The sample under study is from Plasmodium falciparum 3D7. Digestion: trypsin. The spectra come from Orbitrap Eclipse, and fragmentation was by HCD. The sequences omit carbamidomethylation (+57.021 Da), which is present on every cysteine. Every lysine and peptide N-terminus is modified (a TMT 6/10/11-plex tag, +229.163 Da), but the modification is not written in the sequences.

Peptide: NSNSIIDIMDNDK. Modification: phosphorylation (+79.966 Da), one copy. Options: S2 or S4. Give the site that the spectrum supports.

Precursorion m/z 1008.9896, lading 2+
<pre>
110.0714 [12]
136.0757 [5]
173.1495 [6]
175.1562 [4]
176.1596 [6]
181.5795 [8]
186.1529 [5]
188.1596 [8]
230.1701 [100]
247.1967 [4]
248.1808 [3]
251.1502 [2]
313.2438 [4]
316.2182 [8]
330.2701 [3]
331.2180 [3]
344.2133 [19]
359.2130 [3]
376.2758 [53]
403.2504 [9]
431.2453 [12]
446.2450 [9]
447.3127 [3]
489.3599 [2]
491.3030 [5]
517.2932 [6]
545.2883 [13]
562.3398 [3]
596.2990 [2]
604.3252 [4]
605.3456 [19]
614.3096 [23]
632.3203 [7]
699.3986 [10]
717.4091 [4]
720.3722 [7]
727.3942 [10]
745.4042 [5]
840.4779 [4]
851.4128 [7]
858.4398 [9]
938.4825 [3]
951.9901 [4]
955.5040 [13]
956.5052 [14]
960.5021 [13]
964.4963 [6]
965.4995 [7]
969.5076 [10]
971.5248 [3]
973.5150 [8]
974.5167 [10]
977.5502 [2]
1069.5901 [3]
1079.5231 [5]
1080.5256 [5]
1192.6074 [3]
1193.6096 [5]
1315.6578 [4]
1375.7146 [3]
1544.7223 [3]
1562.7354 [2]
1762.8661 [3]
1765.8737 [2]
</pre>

Localized to S4: NSNS[+79.9663]IIDIMDNDK. b2 at 431.2453 and b3 at 545.2883: consistent with S4, not with S2.

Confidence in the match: 0.99
Fragment matches: y1 376.2758 | y2 491.3030 | y3 605.3456 | y4 720.3722 | y5 851.4128 | y6 964.4963 | y7 1079.5231 | y8 1192.6074 | b1 344.2133 | b2 431.2453 | b3 545.2883 | b4-H3PO4 614.3096 | b5-H3PO4 727.3942 | b6-H3PO4 840.4779 | b7-H3PO4 955.5040 | a1 316.2182 | a2 403.2504 | a3 517.2932 | cleaved tag 230.1701 | b7-H3PO4 M+1 956.5052 | y6 M+1 965.4995 | y7 M+1 1080.5256